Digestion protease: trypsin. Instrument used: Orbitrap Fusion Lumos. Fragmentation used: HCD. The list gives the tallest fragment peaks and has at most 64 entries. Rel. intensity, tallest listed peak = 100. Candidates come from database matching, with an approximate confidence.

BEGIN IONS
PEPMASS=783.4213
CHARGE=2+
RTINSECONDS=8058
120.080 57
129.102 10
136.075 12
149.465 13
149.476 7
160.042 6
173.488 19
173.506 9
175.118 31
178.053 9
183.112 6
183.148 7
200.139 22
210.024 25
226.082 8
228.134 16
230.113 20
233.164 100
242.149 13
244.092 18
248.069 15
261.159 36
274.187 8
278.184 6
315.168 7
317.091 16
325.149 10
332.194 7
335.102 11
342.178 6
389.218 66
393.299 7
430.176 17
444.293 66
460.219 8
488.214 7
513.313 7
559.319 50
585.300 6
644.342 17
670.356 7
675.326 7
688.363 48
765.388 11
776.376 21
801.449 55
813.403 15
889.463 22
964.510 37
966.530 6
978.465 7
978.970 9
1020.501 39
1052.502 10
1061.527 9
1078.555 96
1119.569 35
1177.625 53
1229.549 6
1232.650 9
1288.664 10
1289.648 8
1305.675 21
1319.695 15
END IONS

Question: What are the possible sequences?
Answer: FIQVNYLEN[Deamidated]GIVR (prob. 0.99)

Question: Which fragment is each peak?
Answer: 233.16 is a2, 1078.56 is y9, 444.29 is y4, 389.22 is b3, 120.08 is Imm-F, 801.45 is y7, 1177.63 is y10, 559.32 is y5, 688.36 is y6, 964.51 is y8, 261.16 is b2, 175.12 is y1, 200.14 is internal QV-CO, 1305.68 is y11, 644.34 is y11-H2O^2, 228.13 is internal QV, 242.15 is internal IQ, 136.08 is Imm-Y, 765.39 is b6, 1288.66 is y11-NH3, 1061.53 is y9-NH3, 274.19 is y2, 670.36 is y6-H2O, 585.30 is b5-NH3, 342.18 is internal QVN